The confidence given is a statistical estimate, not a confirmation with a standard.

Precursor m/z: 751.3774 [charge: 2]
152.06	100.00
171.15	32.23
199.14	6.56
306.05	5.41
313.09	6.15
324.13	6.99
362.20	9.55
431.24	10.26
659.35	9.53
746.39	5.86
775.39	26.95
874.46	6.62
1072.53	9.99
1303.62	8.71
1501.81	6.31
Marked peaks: y3 (362.20); y7 (775.39); y8 (874.46); y12 (1303.62); b2 (199.14); a2 (171.15)
Hits:
1) VVDDAQVDANISQK, high
Modified residues: none
Precursor mass error: -1.2 ppm
Taxon: Caenorhabditis elegans
Order not fixed by the main ion series: D3-Q6, D8-I11, S12-K14

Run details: Sample from Caenorhabditis elegans. Sample details: material: whole worm lysate, RNA bait pulldown; time: gravid adult; medium: NGM plates with E. coli HB101. Peptides were produced with trypsin as the protease. Spectra from Q Exactive. The peak lists were processed by MaxQuant, which moves fragments of known charge to their 1+ m/z.